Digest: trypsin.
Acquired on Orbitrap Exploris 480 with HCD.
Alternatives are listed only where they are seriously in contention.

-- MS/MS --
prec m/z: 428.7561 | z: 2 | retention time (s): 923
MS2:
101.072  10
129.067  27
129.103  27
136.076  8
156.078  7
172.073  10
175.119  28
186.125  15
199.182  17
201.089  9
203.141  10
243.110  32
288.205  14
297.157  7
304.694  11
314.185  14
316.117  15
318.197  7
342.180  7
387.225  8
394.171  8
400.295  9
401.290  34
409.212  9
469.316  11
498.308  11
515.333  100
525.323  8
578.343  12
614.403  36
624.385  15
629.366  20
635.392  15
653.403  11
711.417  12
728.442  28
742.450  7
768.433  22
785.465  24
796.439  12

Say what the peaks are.
101.07 a2, 129.07 b2, 172.07 int. GN, 175.12 y1, 243.11 b3, 288.21 y2, 314.19 a4, 342.18 b4, 401.29 y3, 498.31 y4-NH3, 515.33 y4, 614.40 y5, 711.42 y6-NH3, 728.44 y6, 768.43 y7-NH3, 785.47 y7

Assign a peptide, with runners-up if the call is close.
AGNVNLIR (0.99)

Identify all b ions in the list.
b2, b3 and b4.

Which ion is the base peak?
Ion y4 is the peak at m/z 515.333: the last 4 residues (NLIR), charge 1+.